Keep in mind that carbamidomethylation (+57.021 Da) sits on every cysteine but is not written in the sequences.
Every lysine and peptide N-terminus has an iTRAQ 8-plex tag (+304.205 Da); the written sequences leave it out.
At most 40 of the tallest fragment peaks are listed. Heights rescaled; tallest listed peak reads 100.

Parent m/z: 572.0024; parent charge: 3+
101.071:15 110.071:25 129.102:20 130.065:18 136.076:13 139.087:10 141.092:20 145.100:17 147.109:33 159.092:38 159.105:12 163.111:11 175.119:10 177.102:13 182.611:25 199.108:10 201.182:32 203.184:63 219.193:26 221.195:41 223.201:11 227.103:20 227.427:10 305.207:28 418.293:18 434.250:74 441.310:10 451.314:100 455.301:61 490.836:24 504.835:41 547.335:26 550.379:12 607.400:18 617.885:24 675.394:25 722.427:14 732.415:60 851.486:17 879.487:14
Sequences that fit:
1) ELQGFLDGVK (very strong)
Molecular formula: C64[13C]14H128N18[15N]2O22; Calculated monoisotopic mass: 1712.9922 Da; Precursor mass error: -4.0 ppm; Share of listed intensity explained: 35%; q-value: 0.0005; Neutral mass: 1712.985 Da; Order taken from the database: none
Peaks accounted for: 101.071 (imm(Q)); 434.250 (b(1)); 451.314 (y(1)); 547.335 (b(2)); 550.379 (y(2)); 607.400 (y(3)); 675.394 (b(3)); 722.427 (y(4)); 732.415 (b(4)); 851.486 (a(5)); 879.487 (b(5))

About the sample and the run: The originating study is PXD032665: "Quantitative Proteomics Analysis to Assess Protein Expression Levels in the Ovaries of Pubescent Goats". Origin (species): Capra hircus. Experimental condition: strain: Anhui white goat; material: ovary; itraq mix: prepubertal and pubertal ovaries. Proteolysis: trypsin. Source instrument: Q Exactive HF.